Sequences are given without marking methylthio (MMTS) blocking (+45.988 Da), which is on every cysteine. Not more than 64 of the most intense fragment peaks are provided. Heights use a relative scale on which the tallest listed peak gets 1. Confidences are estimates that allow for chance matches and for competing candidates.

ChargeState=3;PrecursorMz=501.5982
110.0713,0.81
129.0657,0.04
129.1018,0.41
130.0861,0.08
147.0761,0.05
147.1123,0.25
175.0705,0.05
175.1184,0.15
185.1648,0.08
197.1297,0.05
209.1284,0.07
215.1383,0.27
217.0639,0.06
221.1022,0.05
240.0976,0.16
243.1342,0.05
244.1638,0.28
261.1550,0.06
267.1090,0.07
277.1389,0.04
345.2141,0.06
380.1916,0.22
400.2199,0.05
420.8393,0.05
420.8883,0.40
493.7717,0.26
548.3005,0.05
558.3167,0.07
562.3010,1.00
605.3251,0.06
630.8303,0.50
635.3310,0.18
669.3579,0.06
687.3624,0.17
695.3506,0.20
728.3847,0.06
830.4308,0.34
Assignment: LEHHRPQTEISR (confidence 99%)
Theoretical neutral mass: 1501.7750 Da | Precursor mass error: -1.5 ppm | Explained intensity: 64% | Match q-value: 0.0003 | Precursor neutral mass: 1501.773 Da | Stretches of unproven order: P6-Q7, T8-S11
Fragment ions: 175.1184: y1, 605.3251: y5, 830.4308: y7, 493.7717: y8++, 562.3010: y9++, 630.8303: y10++, 420.8883: y10+++, 695.3506: y11++, 243.1342: b2, 380.1916: b3, 215.1383: a2, 267.1090: internal-EH, 110.0713: immonium H

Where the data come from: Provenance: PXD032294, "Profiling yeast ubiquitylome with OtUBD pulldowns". The material is from Saccharomyces cerevisiae. Conditions of this sample: material: whole cell lysate, affinity pulldown eluate; medium: YPD; time: mid-exponential phase. Enzyme used for proteolysis: trypsin. Acquisition was done on Q Exactive.